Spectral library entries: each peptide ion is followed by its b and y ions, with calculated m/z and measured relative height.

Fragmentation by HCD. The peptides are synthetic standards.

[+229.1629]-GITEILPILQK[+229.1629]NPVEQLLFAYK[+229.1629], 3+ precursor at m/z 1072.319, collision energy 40
287.192|0.24 (b1+); 376.276|0.36 (y1+); 400.276|0.24 (b2+); 501.323|0.18 (b3+); 539.339|0.34 (y2+)
610.376|0.32 (y3+); 630.366|1.00 (b4+); 743.450|0.84 (b5+); 757.445|0.33 (y4+); 833.039|0.11 (b11++)
856.534|0.81 (b6+); 870.529|0.22 (y5+); 890.061|0.28 (b12++); 938.587|0.05 (b13++); 953.587|0.08 (b7+)
954.572|0.06 (y12++); 983.613|0.11 (y6+); 988.121|0.05 (b14++); 1018.601|0.02 (y13++); 1052.643|0.10 (b15++)
1066.671|0.17 (b8+); 1075.143|0.03 (y14++); 1111.671|0.09 (y7+); 1116.672|0.10 (b16++); 1173.214|0.05 (b17++)
1179.755|0.08 (b9+); 1180.211|0.07 (y16++); 1229.756|0.02 (b18++); 1236.753|0.02 (y17++); 1240.714|0.10 (y8+)
1307.814|0.04 (b10+); 1339.782|0.02 (y9+); 1436.835|0.14 (y10+); 1550.878|0.04 (y11+); 1779.114|0.01 (b12+)

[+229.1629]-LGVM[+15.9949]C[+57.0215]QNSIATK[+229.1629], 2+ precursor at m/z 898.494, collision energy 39
343.254|0.66 (b1+); 376.276|0.88 (y1+); 400.276|1.00 (b2+); 477.323|0.73 (y2+); 499.344|0.73 (b3+)
548.361|0.85 (y3+); 646.380|0.07 (b4+); 661.445|0.24 (y4+); 748.477|0.25 (y5+); 806.410|0.03 (b5+)
862.520|0.19 (y6+); 990.578|0.10 (y7+); 1048.512|0.02 (b7+); 1150.609|0.08 (y8+)

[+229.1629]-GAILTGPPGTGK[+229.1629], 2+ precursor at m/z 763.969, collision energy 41
287.192|0.22 (b1+); 358.229|0.97 (b2+); 376.276|0.17 (y1+); 393.240|0.09 (y6++); 433.297|0.25 (y2+)
471.313|1.00 (b3+); 534.345|0.10 (y3+); 584.397|0.56 (b4+); 591.366|0.14 (y4+); 685.445|0.29 (b5+)
688.419|0.46 (y5+); 742.466|0.34 (b6+); 785.472|0.59 (y6+); 839.519|0.04 (b7+); 842.493|0.46 (y7+)
943.541|0.24 (y8+); 993.593|0.02 (b9+); 1056.625|0.11 (y9+); 1094.641|0.03 (b10+); 1169.709|0.04 (y10+)
1240.746|0.02 (y11+)

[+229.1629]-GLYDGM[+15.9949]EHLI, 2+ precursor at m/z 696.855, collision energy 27
245.186|0.03 (y2+); 382.245|0.09 (y3+); 400.276|0.02 (b2+); 511.287|0.02 (y4+); 563.339|0.02 (b3+)
574.766|1.00 (b8++); 631.308|0.70 (b9++); 678.366|0.15 (b4+); 715.344|0.06 (y6+); 735.387|0.02 (b5+)
882.423|0.03 (b6+); 1011.465|0.10 (b7+); 1148.524|0.02 (b8+)

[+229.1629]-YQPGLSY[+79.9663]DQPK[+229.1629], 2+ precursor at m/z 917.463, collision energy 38
376.276|0.27 (y1+); 393.234|0.79 (b1+); 473.328|0.94 (y2+); 521.292|1.00 (b2+); 601.387|0.34 (y3+)
618.345|0.02 (b3+); 657.321|0.05 (y9++); 675.366|0.11 (b4+); 716.414|0.06 (y4+); 788.450|0.11 (b5+)
875.482|0.06 (b6+); 959.444|0.04 (y5+); 1046.476|0.08 (y6+); 1159.560|0.03 (y7+); 1233.539|0.14 (b8+)
1313.634|0.19 (y9+); 1361.598|0.06 (b9+)

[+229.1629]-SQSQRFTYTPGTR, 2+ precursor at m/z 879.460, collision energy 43
175.119|1.00 (y1+); 276.167|0.08 (y2+); 317.202|0.43 (b1+); 333.188|0.04 (y3+); 430.241|0.61 (y4+)
445.261|0.40 (b2+); 531.289|0.08 (y5+); 532.293|0.30 (b3+); 532.788|0.09 (b7++); 613.817|0.04 (y10++)
614.320|0.08 (b8++); 660.351|0.21 (b4+); 664.843|0.04 (b9++); 694.352|0.11 (y6+); 792.404|0.05 (b12++)
795.400|0.09 (y7+); 816.453|0.06 (b5+); 942.468|0.12 (y8+); 1328.680|0.04 (b9+); 1583.802|0.05 (b12+)

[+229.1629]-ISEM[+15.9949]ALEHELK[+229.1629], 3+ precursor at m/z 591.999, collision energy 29
343.254|0.06 (b1+); 376.276|0.37 (y1+); 378.234|1.00 (y4++); 442.756|0.18 (y5++); 489.360|0.85 (y2+)
499.298|0.09 (y6++); 534.816|0.02 (y7++); 559.329|0.12 (b3+); 578.797|0.56 (b8++); 608.334|0.06 (y8++)
618.402|0.76 (y3+); 643.318|0.67 (b9++); 699.860|0.15 (b10++); 706.364|0.12 (b4+); 716.371|0.07 (y10++)
755.461|0.38 (y4+); 777.401|0.40 (b5+); 884.504|0.20 (y5+); 890.485|0.15 (b6+); 1019.528|0.39 (b7+)

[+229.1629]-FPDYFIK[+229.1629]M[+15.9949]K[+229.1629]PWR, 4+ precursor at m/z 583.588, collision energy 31
175.119|0.12 (y1+); 377.239|0.16 (b1+); 408.258|0.04 (y4++); 458.251|0.06 (y3+); 581.678|1.00 (y9+++)
589.318|0.86 (b3+); 625.367|0.22 (b9+++); 652.371|0.30 (y11+++); 660.405|0.02 (y6++); 685.400|0.04 (b7++)
716.947|0.04 (y7++); 719.744|0.14 (b11+++); 752.382|0.10 (b4+); 899.450|0.08 (b5+); 978.052|0.06 (y11++)

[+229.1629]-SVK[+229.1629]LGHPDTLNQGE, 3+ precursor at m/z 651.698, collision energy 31
148.060|0.11 (y1+); 205.082|0.06 (y2+); 333.140|0.04 (y3+); 387.268|0.01 (b3++); 416.271|0.01 (b2+)
443.810|0.02 (b4++); 447.183|0.05 (y4+); 472.321|0.06 (b5++); 540.850|1.00 (b6++); 589.377|0.02 (b7++)
646.890|0.36 (b8++); 697.414|0.21 (b9++); 753.956|0.26 (b10++); 810.977|0.44 (b11++); 873.395|0.03 (y8+)
875.007|0.04 (b12++); 903.517|0.03 (b13++); 943.634|0.02 (b5+)

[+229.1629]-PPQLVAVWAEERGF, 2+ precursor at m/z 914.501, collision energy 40
327.223|0.11 (b1+); 379.209|0.63 (y3+); 508.251|0.71 (y4+); 552.334|0.60 (b3+); 637.294|0.08 (y5+)
665.418|0.75 (b4+); 708.331|0.12 (y6+); 764.487|0.64 (b5+); 803.451|0.13 (b12++); 835.524|1.00 (b6+)
894.410|0.24 (y7+); 934.592|0.71 (b7+); 993.479|0.11 (y8+); 1064.516|0.33 (y9+); 1163.584|0.24 (y10+)
1276.668|0.18 (y11+); 1404.727|0.08 (y12+); 1501.780|0.52 (y13+)